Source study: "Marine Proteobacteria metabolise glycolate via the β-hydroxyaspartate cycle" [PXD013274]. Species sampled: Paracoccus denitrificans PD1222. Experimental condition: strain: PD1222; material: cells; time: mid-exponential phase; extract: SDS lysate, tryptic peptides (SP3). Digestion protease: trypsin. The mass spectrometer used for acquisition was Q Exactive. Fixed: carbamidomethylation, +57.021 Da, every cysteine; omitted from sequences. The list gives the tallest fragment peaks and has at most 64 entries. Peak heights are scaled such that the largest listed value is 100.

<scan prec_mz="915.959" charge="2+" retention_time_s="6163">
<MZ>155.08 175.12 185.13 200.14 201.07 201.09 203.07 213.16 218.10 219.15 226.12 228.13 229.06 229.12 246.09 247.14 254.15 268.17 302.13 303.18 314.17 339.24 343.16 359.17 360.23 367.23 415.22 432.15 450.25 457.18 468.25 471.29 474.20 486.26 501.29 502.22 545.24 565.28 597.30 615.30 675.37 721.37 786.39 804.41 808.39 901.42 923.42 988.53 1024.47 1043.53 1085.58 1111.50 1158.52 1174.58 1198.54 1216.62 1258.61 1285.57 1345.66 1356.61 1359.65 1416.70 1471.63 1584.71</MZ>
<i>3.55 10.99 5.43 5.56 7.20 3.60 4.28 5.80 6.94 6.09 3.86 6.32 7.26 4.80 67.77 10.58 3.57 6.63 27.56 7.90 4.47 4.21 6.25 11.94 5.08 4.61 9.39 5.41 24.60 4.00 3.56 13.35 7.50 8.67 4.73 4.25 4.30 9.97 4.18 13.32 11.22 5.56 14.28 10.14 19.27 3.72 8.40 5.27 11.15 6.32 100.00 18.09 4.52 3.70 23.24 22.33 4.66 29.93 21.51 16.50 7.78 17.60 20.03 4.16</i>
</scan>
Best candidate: SDVLAEMPAIEGAGMALR
ID confidence: 99%
Modified residues: none
Molecular formula: C77H131N21O26S2
Intensity explained: 43%
Backbone bonds with an ion: 10 of 17
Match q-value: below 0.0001
Protein match: Phosphate-specific transport system accessory protein PhoU (Pden_4326, A1BA46)
Position in protein: 110-127
Residues whose order the peaks leave open: S1-D2, A9-I10, G12-L17
Peaks accounted for: y11 = 1085.58 | b3 = 302.13 | y9-18(2+) = 450.25 | y12 = 1216.62 | y13 = 1345.66 | y14 = 1416.70 | y8-18 = 786.39 | b6 = 615.30 | y7 = 675.37 | y1 = 175.12 | y8 = 804.41 | b4 = 415.22 | b5 = 486.26 | int(VL) = 213.16 | int(LA) = 185.13 | y10 = 988.53 | int(LAE) = 314.17 | b2 = 203.07 | int(AE) = 201.09 | b5-18 = 468.25
Another precursor seems to contribute: MNIDASSSTDSGVDFGAR [z=2] - b2 = 246.09 | y3 = 303.18 | b3 = 359.17 | b4 = 474.20 | b5 = 545.24 | y5 = 565.28 | y7 = 721.37 | y8 = 808.39 | y9 = 923.42 | y10 = 1024.47 | y11 = 1111.50 | y12 = 1198.54 | y13 = 1285.57 | y14 = 1356.61 | y15 = 1471.63 | y16 = 1584.71